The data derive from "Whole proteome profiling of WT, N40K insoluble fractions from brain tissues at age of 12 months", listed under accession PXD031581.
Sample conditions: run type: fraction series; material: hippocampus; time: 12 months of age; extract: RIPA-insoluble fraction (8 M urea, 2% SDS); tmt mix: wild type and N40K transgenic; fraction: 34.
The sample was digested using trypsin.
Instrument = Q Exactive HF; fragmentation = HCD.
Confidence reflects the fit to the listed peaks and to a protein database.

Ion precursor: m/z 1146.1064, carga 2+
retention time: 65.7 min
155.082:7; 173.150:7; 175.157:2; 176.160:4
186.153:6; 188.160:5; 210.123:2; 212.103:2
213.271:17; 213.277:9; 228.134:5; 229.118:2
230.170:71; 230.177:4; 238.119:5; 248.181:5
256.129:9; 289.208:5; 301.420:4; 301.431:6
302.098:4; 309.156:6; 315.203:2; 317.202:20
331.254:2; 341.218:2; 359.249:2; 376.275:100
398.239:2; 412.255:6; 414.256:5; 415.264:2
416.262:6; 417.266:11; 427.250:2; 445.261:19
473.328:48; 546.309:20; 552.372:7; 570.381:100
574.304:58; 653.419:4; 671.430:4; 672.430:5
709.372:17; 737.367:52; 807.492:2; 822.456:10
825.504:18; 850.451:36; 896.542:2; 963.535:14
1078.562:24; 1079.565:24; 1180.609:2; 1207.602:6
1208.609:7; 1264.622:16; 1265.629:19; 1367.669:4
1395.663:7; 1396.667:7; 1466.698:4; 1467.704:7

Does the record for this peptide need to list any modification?
Yes. Present: a TMT 6/10/11-plex tag on the N-terminus and a TMT 6/10/11-plex tag on K17.

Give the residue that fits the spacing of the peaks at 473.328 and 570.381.
The gap comes to 97.053. The residue that fits is proline (P), residue mass 97.053.

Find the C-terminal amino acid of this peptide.
Lysine, K.

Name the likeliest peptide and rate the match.
  (tmt)-SQEYLLDEGMAPGTPPK(tmt) [0.99]

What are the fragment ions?
155.082 = int. PG, 229.118 = int. LD, 230.170 = tag ion, 238.119 = int. PGT-H2O, 256.129 = int. PGT, 289.208 = a(1)+, 302.098 = int. DEG, 317.202 = b(1)+, 359.249 = y(1)-NH3+, 376.275 = y(1)+, 417.266 = a(2)+, 427.250 = b(2)-H2O+, 445.261 = b(2)+, 473.328 = y(2)+, 546.309 = a(3)+, 552.372 = y(3)-H2O+, 570.381 = y(3)+, 574.304 = b(3)+, 653.419 = y(4)-H2O+, 671.430 = y(4)+, 709.372 = a(4)+, 737.367 = b(4)+, 807.492 = y(6)-H2O+, 822.456 = a(5)+, 825.504 = y(6)+, 850.451 = b(5)+, 896.542 = y(7)+, 963.535 = b(6)+, 1078.562 = b(7)+, 1079.565 = b(7)+ iso1, 1207.602 = b(8)+, 1208.609 = b(8)+ iso1, 1264.622 = b(9)+, 1265.629 = b(9)+ iso1, 1367.669 = a(10)+, 1395.663 = b(10)+, 1396.667 = b(10)+ iso1, 1466.698 = b(11)+, 1467.704 = b(11)+ iso1